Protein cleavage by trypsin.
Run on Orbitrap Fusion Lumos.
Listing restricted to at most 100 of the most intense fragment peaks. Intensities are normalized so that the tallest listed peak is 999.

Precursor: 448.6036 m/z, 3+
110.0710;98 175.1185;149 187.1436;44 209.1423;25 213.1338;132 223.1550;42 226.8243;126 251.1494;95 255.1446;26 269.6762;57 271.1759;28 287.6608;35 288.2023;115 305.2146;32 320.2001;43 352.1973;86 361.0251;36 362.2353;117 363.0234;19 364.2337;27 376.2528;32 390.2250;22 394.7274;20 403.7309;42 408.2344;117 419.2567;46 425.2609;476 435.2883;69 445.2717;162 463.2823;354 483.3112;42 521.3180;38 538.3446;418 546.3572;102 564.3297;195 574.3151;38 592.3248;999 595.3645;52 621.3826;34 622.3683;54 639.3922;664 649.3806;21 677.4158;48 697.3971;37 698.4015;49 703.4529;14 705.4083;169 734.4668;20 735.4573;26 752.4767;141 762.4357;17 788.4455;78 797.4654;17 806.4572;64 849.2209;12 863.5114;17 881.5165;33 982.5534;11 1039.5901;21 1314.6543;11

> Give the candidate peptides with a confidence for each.
#1 [+304.2071]-GTEITLHLR - almost certain, 99%

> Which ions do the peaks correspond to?
* 110.0710 = Imm-H
* 175.1185 = y1
* 213.1338 = y3(2+)
* 223.1550 = int(LH-28)
* 251.1494 = int(LH)
* 269.6762 = y4(2+)
* 271.1759 = y2-17
* 288.2023 = y2
* 305.2146 = cleaved tag
* 320.2001 = y5(2+)
* 352.1973 = int(TLH)
* 362.2353 = b1
* 364.2337 = int(LHL)
* 408.2344 = y3-17
* 425.2609 = y3
* 435.2883 = a2
* 445.2717 = b2-18
* 463.2823 = b2
* 521.3180 = y4-17
* 538.3446 = y4
* 564.3297 = a3
* 574.3151 = b3-18
* 592.3248 = b3
* 621.3826 = y5-18
* 622.3683 = y5-17
* 639.3922 = y5
* 677.4158 = a4
* 705.4083 = b4
* 734.4668 = y6-18
* 752.4767 = y6
* 788.4455 = b5-18
* 806.4572 = b5
* 863.5114 = y7-18
* 881.5165 = y7

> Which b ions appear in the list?
b1, b2, b3, b4 and b5.

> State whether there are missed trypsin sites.
None were missed.